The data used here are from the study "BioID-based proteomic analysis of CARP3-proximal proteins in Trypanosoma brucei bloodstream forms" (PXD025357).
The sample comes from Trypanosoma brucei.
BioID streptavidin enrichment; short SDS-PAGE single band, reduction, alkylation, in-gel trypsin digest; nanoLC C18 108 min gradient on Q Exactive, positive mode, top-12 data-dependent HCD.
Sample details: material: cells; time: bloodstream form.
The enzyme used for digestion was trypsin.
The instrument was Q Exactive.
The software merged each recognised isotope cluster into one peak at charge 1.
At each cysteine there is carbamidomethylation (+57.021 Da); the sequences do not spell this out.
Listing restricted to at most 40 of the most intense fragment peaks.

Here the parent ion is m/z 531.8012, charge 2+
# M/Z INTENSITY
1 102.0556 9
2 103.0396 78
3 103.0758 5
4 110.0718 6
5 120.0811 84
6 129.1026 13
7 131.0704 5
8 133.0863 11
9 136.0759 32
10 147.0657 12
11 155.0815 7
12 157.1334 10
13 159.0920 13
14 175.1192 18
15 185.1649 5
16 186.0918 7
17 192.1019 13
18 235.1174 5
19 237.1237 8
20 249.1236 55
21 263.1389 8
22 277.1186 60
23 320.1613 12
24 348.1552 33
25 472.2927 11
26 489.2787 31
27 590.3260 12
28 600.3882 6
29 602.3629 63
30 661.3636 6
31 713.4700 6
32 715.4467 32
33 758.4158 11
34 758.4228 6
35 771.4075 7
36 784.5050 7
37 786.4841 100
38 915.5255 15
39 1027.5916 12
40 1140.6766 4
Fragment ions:
175.1192,y1 +R
489.2787,y4 +SNL
602.3629,y5 +L
715.4467,y6 +I
786.4841,y7 +A
915.5255,y8 +E
277.1186,b2 +FE
348.1552,b3 +A
249.1236,a2
320.1613,a3
102.0556,imm E
120.0811,imm F
Rank 1: FEAILSNLR, secure
Modified residues: none
Elemental formula: C48H79N13O14
Monoisotopic mass: 1061.5869 Da
Explained intensity: 61%
Bond coverage: 6 of 8
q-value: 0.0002
Protein's organism: Trypanosoma brucei
Neutral mass: 1061.588 Da
Residues the ladder does not order: S6-L8